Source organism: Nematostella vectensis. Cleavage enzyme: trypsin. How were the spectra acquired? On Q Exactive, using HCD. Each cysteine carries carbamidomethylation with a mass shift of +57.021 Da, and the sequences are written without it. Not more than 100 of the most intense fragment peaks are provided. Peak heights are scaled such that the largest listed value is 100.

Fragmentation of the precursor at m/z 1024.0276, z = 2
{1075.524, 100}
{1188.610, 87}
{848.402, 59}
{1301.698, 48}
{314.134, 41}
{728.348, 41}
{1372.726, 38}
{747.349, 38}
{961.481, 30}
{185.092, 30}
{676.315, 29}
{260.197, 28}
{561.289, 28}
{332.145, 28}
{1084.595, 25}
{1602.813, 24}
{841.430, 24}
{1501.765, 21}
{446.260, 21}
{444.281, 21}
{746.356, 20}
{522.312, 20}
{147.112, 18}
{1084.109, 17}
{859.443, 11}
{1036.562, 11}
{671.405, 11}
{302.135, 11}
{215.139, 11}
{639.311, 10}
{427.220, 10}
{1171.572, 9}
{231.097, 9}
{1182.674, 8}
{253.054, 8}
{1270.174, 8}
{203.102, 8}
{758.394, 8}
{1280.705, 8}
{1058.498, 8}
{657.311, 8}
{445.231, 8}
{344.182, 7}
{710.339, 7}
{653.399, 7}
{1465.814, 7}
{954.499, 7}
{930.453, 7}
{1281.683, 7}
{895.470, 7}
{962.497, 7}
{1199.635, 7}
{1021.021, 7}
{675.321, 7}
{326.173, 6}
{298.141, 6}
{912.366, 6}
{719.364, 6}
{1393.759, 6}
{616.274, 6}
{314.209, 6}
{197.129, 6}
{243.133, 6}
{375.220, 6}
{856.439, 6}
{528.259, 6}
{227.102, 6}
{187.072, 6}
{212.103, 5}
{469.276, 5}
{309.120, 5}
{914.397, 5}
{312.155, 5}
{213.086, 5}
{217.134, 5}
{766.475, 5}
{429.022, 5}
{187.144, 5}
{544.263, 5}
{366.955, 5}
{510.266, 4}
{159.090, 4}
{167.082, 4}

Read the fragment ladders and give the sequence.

Neutral mass 2046.041 Da (precursor m/z 1024.0276, 2+).

y series from the C-terminal end, starting value H2O + H+ (19.018):
y1 147.112: +128.094 = K
y2 260.197: +113.085 = L/I
y3 375.220: +115.023 = D
y4 446.260: +71.040 = A
y5 561.289: +115.029 = D
y6 676.315: +115.026 = D
y7 747.349: +71.034 = A
y8 848.402: +101.053 = T
y9 961.481: +113.079 = L/I
y10 1075.524: +114.043 = N
y11 1188.610: +113.086 = L/I
y12 1301.698: +113.088 = L/I
y13 1372.726: +71.028 = A
y14 1501.765: +129.039 = E
y15 1602.813: +101.048 = T
The whole peptide (MH+) lies 444.23 above the last y ion, matching a stretch that the mass alone does not identify

From a start of one proton (1.007), the b ions read from the N-terminal end:
b2 203.102: +202.095 = possibly A + M, or T + T (order not shown)
b3 332.145: +129.043 = E
b4 445.231: +113.086 = L/I
b6 675.321: +230.090 = possibly E + T, or M + V (order not shown)
b7 746.356: +71.035 = A
b8 859.443: +113.087 = L/I
b 1199.635: +340.192 = a stretch that the mass alone does not identify

These steps get as far as {202.095}ELTEALLNLTADDADLK, leaving the gaps open. L stands for leucine or isoleucine, which have the same mass.

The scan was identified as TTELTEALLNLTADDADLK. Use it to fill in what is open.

202.095 Da is TT, whose residues add up to 202.095.
The whole peptide comes to 2046.037 Da, against 2046.041 measured.

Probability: 0.99
Interpreted peaks:
147.112  y1
185.092  b2-18
187.072  int AD
187.144  int LT-28
197.129  int LT-18
203.102  b2
213.086  int TE-18
215.139  int LT
231.097  int TE
243.133  int EL
260.197  y2
302.135  int TEA
314.134  b3-18
326.173  int TEL-18
332.145  b3
344.182  int TEL
375.220  y3
427.220  b4-18
445.231  b4
446.260  y4
528.259  b5-18
544.263  y5-17
561.289  y5
657.311  b6-18
675.321  b6
676.315  y6
728.348  b7-18
746.356  b7
747.349  y7
841.430  b8-18
848.402  y8
859.443  b8
954.499  b9-18
961.481  y9
1058.498  y10-17
1075.524  y10
1171.572  y11-17
1188.610  y11
1199.635  b11
1301.698  y12
1372.726  y13
1501.765  y14
1602.813  y15